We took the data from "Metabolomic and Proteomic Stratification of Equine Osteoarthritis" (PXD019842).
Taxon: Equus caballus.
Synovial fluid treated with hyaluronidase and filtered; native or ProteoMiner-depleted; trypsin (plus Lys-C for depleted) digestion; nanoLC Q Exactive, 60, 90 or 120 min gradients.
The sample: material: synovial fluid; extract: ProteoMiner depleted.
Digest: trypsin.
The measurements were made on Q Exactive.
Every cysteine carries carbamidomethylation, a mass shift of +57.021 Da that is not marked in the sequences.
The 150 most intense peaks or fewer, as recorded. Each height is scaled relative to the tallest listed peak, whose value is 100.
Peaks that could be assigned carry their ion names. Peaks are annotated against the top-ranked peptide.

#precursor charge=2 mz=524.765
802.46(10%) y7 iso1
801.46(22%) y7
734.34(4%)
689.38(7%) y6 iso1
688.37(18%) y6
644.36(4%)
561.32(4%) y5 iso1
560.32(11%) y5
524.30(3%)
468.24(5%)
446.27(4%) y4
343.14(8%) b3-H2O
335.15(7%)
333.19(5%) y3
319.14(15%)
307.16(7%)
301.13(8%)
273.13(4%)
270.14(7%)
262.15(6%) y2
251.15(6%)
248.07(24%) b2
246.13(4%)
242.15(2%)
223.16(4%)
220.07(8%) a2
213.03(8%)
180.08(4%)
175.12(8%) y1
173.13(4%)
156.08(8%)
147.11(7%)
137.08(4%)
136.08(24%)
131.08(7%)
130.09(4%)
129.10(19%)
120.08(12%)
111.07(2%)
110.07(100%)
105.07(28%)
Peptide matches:
#1 SCLQNLASR - 0.99
PTMs: only the fixed ones | Monoisotopic mass: 1047.5131 Da | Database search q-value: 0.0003 | Protein: Apolipoprotein A-II (APOA2, P83704) | Protein's organism: Equus caballus | Neutral mass: 1047.515 Da | Cleavage: one end was not made by the enzyme | Stretches of unproven order: S1-C2